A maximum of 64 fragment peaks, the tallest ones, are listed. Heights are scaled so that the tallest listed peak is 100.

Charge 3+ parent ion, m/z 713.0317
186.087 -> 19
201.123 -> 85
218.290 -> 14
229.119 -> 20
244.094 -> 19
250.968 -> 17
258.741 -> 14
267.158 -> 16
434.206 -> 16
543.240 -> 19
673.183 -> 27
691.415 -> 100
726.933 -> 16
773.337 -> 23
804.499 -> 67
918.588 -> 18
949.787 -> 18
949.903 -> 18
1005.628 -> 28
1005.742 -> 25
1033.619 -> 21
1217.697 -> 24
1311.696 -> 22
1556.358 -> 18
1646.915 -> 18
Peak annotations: 691.415: y6, 804.499: y7 +L, 1217.697: y11, 229.119: b2 +DI, 543.240: b5 +DQA, 773.337: b7 +ET, 201.123: a2, 186.087: internal GQ, 244.094: internal DQ, 434.206: internal TFGQ
Best match: DIDQAETFGQDLLNLGFLK (0.90)
Modifications: none; Theoretical neutral mass: 2136.0739 Da; Cleavages seen: 6 of 18; Protein's organism: Saccharomyces cerevisiae; Precursor neutral mass: 2136.073 Da; Order not fixed by the main ion series: D1-I2, D3-A5, E6-T7, G9-L12, N14-K19

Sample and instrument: The sample was sourced from Saccharomyces cerevisiae. Recorded for this sample: material: affinity pull-down eluate. Protease for the digest: trypsin. Instrument: Orbitrap Fusion Lumos. Processing: isotope clusters collapsed and converted to charge 1; other peaks left as measured.